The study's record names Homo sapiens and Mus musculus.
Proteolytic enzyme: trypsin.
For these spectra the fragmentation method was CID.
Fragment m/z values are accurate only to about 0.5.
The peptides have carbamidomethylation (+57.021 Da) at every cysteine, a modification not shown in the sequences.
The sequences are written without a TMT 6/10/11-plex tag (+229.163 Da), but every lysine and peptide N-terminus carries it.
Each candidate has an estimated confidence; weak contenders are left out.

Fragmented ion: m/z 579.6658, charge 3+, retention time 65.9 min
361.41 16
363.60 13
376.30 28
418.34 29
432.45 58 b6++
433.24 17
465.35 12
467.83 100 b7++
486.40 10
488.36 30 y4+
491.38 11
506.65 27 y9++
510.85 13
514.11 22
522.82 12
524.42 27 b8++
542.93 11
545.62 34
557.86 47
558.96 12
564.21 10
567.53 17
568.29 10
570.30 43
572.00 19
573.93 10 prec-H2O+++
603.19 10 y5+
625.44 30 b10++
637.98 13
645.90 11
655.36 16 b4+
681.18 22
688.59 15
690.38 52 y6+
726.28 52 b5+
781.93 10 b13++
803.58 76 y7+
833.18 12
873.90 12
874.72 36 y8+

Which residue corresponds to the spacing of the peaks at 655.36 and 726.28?
The gap is 70.92, which matches alanine (A), residue mass 71.04.

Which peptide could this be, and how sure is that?
#1 QPLSAHALSDLLSR	near certain